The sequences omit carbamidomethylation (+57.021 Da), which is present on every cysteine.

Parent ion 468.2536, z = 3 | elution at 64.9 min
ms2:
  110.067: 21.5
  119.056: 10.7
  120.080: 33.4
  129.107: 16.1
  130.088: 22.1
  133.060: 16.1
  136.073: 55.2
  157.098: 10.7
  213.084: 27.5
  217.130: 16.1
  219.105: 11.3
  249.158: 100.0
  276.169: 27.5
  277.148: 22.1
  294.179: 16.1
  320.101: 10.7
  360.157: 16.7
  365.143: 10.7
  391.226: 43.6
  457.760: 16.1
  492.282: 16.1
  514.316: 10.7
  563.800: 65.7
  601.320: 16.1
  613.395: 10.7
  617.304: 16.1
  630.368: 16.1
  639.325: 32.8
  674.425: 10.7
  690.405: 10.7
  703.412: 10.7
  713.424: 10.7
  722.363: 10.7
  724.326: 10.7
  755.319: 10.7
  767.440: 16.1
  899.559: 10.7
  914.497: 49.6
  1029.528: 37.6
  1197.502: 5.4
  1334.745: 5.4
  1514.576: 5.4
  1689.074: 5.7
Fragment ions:
F immonium 120.080
y(1)-NH3 130.088
Y immonium 136.073
int(PD) 213.084
a(2) 249.158
y(2)-H2O 276.169
b(2) 277.148
y(2) 294.179
y(3) 391.226
y(7) 2+ 457.760
y(4) 492.282
y(9) 2+ 563.800
y(6) 767.440
y(7) 914.497
y(8) 1029.528
Peptide candidates:
  YLPDFKFTPFK (confidence 0.99)
PTMs: none; Elemental formula: C72H99N13O16; Calculated mass: 1401.7333 Da; Precursor mass error: +4.1 ppm; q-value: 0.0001; Measured neutral mass: 1401.739 Da

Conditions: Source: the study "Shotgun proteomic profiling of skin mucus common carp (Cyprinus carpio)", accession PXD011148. Taxonomy: Cyprinus carpio. Sample details: material: skin mucus; treatment: Ichthyophthirius multifiliis exposure by cohabitation; time: 9 days post-exposure; group: exposed 9 days. Proteolytic enzyme: trypsin. The mass spectrometer was TripleTOF 5600.